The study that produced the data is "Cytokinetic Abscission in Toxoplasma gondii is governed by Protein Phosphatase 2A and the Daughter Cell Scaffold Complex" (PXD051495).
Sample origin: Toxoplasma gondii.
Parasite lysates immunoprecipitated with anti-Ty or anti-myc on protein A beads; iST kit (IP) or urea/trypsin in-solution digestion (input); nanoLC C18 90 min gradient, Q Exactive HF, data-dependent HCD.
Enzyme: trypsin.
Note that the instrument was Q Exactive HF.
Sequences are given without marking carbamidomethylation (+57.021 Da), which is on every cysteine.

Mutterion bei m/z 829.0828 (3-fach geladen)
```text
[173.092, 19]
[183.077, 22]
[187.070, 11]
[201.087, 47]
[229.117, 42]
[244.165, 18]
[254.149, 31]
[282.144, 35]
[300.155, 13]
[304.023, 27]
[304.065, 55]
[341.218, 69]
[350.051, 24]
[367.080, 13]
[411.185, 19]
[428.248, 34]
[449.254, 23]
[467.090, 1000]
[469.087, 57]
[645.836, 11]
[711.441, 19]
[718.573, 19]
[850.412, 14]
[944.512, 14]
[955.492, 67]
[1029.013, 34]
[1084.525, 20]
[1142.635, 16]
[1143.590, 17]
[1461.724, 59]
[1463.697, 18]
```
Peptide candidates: {"EAVEFPLTHPEFFDDIGISPPK": "probable"}
Precursor error: +2.1 ppm
Share of listed intensity explained: 27%
From protein: 26S proteasome regulatory subunit 4 homolog (TGME49_267080, S8G794)
Location: 200-221
Organism: Toxoplasma gondii
Observed mass: 2484.227 Da
Assigned peaks: 173.092 a_2; 183.077 b_2-H2O; 201.087 b_2; 244.165 y_2; 282.144 b_3-H2O; 300.155 b_3; 341.218 y_3; 411.185 b_4-H2O; 428.248 y_4; 449.254 int. PLTH; 711.441 y_7; 850.412 y_15²⁺; 955.492 y_17²⁺; 1029.013 y_18²⁺; 1084.525 y_19-H2O²⁺; 1461.724 y_13